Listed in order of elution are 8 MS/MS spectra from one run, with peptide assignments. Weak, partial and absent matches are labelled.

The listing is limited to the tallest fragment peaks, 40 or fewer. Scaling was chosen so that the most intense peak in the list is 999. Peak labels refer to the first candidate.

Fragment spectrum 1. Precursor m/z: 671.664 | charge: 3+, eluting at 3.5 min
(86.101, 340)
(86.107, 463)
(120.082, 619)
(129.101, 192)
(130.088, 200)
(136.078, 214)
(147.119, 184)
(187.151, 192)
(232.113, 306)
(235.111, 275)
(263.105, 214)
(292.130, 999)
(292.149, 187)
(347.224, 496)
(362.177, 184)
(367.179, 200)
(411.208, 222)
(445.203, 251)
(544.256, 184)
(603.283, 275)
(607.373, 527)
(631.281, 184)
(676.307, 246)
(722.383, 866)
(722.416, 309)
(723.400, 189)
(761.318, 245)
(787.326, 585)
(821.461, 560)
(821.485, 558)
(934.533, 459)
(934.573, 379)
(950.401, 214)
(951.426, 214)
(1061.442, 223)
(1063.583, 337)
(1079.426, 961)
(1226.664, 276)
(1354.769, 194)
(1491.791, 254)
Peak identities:
| m/z | ion |
|---|---|
| 347.224 | y3+ |
| 607.373 | y5+ |
| 722.416 | y6+ |
| 821.485 | y7+ |
| 934.573 | y8+ |
| 1063.583 | y9+ |
| 1226.664 | y10+ |
| 263.105 | b2+ |
| 787.326 | b6+ |
| 950.401 | b7+ |
| 1079.426 | b8+ |
| 129.101 | y1-H2O+ |
| 130.088 | y1-NH3+ |
| 1061.442 | b8-H2O+ |
| 235.111 | a2+ |
| 292.130 | QY internal |
| 120.082 | imm. F |
| 136.078 | imm. Y |
Top hit: DFTTH[+57.0215]QYELVDFLSLK (weak, 60%)

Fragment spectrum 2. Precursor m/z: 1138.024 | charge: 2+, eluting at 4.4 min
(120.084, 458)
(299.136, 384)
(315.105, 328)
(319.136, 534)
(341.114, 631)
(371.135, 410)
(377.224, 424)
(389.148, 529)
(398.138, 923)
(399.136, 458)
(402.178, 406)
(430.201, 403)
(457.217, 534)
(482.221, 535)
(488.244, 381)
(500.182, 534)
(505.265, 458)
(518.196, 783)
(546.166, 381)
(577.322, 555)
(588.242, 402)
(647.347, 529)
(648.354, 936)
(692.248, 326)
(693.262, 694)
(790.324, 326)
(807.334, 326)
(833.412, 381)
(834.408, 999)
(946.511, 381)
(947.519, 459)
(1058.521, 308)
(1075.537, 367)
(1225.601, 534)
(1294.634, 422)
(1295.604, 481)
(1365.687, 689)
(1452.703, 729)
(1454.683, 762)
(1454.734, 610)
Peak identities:
| m/z | ion |
|---|---|
| 377.224 | y3+ |
| 647.347 | y6+ |
| 833.412 | y8+ |
| 946.511 | y9+ |
| 1294.634 | y12+ |
| 1365.687 | y13+ |
| 1452.703 | y14+ |
| 488.244 | y4-NH3+ |
| 341.114 | b3-H2O+ |
| 692.248 | b6-H2O+ |
| 319.136 | NGF internal |
| 402.178 | AAQM internal |
Top hit: EDNGFFISAGYQIGEAAQMVK (strong, 90%)
Elemental formula: C101H151N25O33S
Intensity explained: 28%

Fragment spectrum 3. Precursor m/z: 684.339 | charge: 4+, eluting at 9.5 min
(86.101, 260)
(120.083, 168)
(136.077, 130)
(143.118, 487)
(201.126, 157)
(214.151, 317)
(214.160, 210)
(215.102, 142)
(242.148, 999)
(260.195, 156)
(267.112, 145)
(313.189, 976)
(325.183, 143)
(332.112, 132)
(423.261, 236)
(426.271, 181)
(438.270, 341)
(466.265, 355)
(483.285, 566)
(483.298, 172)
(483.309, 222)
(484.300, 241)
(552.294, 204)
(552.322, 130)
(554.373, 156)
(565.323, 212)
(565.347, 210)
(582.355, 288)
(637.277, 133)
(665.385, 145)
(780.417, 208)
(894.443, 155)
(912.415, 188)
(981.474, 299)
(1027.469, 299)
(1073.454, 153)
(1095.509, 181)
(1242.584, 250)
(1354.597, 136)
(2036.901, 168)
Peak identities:
| m/z | ion |
|---|---|
| 260.195 | y2+ |
| 423.261 | y3+ |
| 552.294 | y4+ |
| 665.385 | y5+ |
| 780.417 | y6+ |
| 894.443 | y7+ |
| 981.474 | y8+ |
| 1242.584 | y10+ |
| 1027.469 | y17++ |
| 242.148 | b2+ |
| 313.189 | b3+ |
| 426.271 | b4+ |
| 483.298 | b5+ |
| 582.355 | b6+ |
| 1354.597 | y11-NH3+ |
| 2036.901 | y17-NH3+ |
| 143.118 | a1+ |
| 215.102 | VD internal |
| 120.083 | imm. F |
| 136.077 | imm. Y |
Top hit: [+57.0215]-LAALGVVDSEITHEFNSNDLEYLK (moderate, 75%)

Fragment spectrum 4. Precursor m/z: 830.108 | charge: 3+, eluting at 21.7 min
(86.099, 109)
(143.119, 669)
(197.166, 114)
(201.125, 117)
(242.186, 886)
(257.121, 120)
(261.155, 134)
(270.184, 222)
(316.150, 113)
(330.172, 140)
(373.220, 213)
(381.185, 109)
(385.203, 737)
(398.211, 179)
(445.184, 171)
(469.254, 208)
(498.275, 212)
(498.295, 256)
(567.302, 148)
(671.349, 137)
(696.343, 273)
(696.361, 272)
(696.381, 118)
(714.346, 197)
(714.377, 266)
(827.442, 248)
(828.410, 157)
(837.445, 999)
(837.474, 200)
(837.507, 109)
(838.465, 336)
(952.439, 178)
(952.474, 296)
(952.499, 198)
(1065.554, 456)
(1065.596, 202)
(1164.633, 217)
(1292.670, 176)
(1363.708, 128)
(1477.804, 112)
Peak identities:
| m/z | ion |
|---|---|
| 261.155 | y2+ |
| 398.211 | y3+ |
| 469.254 | y4+ |
| 837.445 | y8+ |
| 952.474 | y9+ |
| 1065.554 | y10+ |
| 1164.633 | y11+ |
| 1292.670 | y12+ |
| 1363.708 | y13+ |
| 1477.804 | y14+ |
| 952.499 | y18++ |
| 270.184 | b2+ |
| 385.203 | b3+ |
| 498.295 | b4+ |
| 714.377 | b6+ |
| 827.442 | b7+ |
| 381.185 | y3-NH3+ |
| 567.302 | b5-H2O+ |
| 696.361 | b6-H2O+ |
| 143.119 | a1+ |
| 242.186 | a2+ |
| 257.121 | ANA internal |
| 316.150 | DLS internal |
| 86.099 | imm. L/I |
Top hit: [+57.0215]-IVDLSEIIANAQVIDPSALAHNK (moderate, 75%)

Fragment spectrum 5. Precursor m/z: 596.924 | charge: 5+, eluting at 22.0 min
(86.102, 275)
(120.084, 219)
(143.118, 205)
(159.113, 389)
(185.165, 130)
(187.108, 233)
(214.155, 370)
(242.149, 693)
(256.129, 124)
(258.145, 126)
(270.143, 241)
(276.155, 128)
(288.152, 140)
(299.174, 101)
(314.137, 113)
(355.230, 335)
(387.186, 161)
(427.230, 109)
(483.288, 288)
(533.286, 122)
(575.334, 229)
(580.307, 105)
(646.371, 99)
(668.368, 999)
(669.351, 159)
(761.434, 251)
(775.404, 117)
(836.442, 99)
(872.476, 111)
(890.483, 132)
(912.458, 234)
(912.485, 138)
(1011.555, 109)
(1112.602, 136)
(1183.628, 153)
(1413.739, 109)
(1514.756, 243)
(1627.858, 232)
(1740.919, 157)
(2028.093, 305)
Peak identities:
| m/z | ion |
|---|---|
| 276.155 | y2+ |
| 533.286 | y4+ |
| 646.371 | y5+ |
| 775.404 | y6+ |
| 912.485 | y7+ |
| 1011.555 | y8+ |
| 1112.602 | y9+ |
| 1183.628 | y10+ |
| 1413.739 | y12+ |
| 1514.756 | y13+ |
| 1627.858 | y14+ |
| 1740.919 | y15+ |
| 2028.093 | y18+ |
| 242.149 | b2+ |
| 355.230 | b3+ |
| 483.288 | b4+ |
| 668.368 | b6+ |
| 258.145 | y2-H2O+ |
| 387.186 | y3-H2O+ |
| 580.307 | b5-NH3+ |
| 836.442 | b8-H2O+ |
| 143.118 | a1+ |
| 214.155 | a2+ |
| 159.113 | VS-CO internal |
| 187.108 | VS internal |
| 270.143 | SSL-H2O internal |
| 288.152 | SSL internal |
| 427.230 | ALQN internal |
Top hit: [+57.0215]-IALQNAVSVSSLLLTTEATVHEIKEEK (moderate, 75%)

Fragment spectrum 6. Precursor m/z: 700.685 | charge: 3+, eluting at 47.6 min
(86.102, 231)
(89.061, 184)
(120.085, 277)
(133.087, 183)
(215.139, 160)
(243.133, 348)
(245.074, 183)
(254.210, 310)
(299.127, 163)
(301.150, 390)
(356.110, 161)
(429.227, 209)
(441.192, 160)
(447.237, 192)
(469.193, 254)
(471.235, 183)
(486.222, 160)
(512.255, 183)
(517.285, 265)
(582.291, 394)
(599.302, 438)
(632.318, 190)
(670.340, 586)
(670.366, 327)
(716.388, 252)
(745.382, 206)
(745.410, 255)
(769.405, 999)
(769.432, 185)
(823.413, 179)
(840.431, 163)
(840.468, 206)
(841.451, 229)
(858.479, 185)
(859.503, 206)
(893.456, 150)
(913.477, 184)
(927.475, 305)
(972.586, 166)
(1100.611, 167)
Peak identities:
| m/z | ion |
|---|---|
| 301.150 | y3+ |
| 670.340 | y7+ |
| 769.432 | y8+ |
| 840.468 | y9+ |
| 927.475 | y10+ |
| 486.222 | b4+ |
| 599.302 | b5+ |
| 582.291 | y6-NH3+ |
| 512.255 | y11-H2O++ |
| 356.110 | b3-NH3+ |
| 469.193 | b4-NH3+ |
| 823.413 | b7-H2O+ |
Top hit: QDELLLEAFNSAVAANIGN[-17.0265]K (very weak, 35%)

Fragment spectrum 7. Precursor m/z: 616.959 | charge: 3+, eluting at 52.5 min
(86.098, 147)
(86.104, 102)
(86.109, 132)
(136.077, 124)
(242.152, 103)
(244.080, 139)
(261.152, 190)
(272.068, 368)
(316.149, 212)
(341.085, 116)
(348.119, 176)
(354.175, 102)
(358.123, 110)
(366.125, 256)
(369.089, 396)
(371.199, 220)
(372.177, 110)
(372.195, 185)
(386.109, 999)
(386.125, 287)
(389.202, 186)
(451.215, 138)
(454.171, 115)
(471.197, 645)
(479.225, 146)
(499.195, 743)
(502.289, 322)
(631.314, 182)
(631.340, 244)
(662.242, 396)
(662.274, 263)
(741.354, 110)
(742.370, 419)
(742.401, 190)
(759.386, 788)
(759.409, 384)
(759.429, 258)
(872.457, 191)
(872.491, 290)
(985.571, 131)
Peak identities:
| m/z | ion |
|---|---|
| 261.152 | y2+ |
| 502.289 | y4+ |
| 631.340 | y5+ |
| 759.409 | y6+ |
| 872.491 | y7+ |
| 985.571 | y8+ |
| 272.068 | b2+ |
| 386.109 | b3+ |
| 499.195 | b4+ |
| 742.370 | y6-NH3+ |
| 371.199 | y6-H2O++ |
| 369.089 | b3-NH3+ |
| 358.123 | a3+ |
| 471.197 | a4+ |
| 316.149 | SDL internal |
| 86.098 | imm. L/I |
| 136.077 | imm. Y |
Top hit: C[+57.0215]Q[-17.0265]NLYSDLIQEIQNK (weak, 60%) / C[+57.0215]QN[-17.0265]LYSDLIQEIQNK (very weak, 15%)

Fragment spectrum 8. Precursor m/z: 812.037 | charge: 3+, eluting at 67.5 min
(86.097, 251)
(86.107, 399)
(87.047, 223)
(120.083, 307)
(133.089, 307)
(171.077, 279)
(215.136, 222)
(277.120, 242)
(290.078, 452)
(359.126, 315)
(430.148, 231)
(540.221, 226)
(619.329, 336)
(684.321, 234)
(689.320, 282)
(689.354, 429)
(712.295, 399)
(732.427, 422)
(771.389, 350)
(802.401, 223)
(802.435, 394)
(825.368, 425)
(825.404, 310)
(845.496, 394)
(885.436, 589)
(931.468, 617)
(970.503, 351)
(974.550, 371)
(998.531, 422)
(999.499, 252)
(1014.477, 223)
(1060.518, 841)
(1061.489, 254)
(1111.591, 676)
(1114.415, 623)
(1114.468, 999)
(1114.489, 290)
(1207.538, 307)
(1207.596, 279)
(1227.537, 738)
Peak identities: no ion series assigned
Top hit: unassigned

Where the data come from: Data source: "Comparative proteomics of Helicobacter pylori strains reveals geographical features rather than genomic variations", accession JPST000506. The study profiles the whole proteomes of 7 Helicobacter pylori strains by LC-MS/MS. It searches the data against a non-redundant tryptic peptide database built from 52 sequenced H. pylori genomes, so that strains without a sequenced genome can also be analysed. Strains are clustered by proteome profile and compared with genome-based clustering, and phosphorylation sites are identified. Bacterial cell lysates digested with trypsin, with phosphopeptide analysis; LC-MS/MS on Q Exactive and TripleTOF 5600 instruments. Conditions of this sample: organism: Helicobacter pylori. Enzyme used for proteolysis: trypsin.